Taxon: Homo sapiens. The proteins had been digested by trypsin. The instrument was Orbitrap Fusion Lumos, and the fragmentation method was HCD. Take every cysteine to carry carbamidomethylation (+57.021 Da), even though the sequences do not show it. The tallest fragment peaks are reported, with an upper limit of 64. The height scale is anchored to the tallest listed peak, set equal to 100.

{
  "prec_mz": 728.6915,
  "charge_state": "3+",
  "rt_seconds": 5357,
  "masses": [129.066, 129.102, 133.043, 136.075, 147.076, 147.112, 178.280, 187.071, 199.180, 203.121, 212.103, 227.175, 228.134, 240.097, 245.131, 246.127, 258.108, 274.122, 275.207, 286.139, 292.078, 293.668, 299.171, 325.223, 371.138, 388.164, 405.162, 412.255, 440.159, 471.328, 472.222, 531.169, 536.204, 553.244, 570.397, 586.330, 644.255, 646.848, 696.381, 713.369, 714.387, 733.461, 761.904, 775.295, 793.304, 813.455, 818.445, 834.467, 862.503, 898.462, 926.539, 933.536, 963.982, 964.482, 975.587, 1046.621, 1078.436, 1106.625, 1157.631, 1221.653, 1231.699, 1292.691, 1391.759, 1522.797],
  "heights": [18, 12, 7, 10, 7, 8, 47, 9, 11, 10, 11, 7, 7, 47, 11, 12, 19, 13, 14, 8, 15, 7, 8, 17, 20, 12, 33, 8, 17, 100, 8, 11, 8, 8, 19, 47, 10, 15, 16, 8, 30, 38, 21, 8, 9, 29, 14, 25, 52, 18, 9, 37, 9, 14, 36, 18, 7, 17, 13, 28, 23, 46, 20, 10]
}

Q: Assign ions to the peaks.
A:
129.102 → y(1)-H2O
133.043 → imm C(cam)
136.075 → imm Y
147.112 → y(1)
187.071 → int(AD)
240.097 → b(2)-H2O
245.131 → int(LM)
246.127 → int(CL-CO)
258.108 → b(2)
274.122 → int(CL)
275.207 → y(2)
286.139 → int(VAD)
292.078 → int(MC)
325.223 → int(PVK)
371.138 → b(3)-H2O
405.162 → int(MCL)
471.328 → y(4)
531.169 → b(4)-H2O
536.204 → int(MCLM)
570.397 → y(5)
644.255 → b(5)-H2O
646.848 → y(11)^2
696.381 → y(12)^2
733.461 → y(6)
761.904 → y(13)^2
775.295 → b(6)-H2O
793.304 → b(6)
818.445 → y(14)^2
862.503 → y(7)
898.462 → y(15)^2
963.982 → y(16)^2
964.482 → y(16)^2 13C
975.587 → y(8)
1078.436 → b(9)
1106.625 → y(9)
1221.653 → y(10)
1292.691 → y(11)
1391.759 → y(12)
1522.797 → y(13)

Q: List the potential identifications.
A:
* EQMCLMVADMLEYVPVKK (confidence 99%)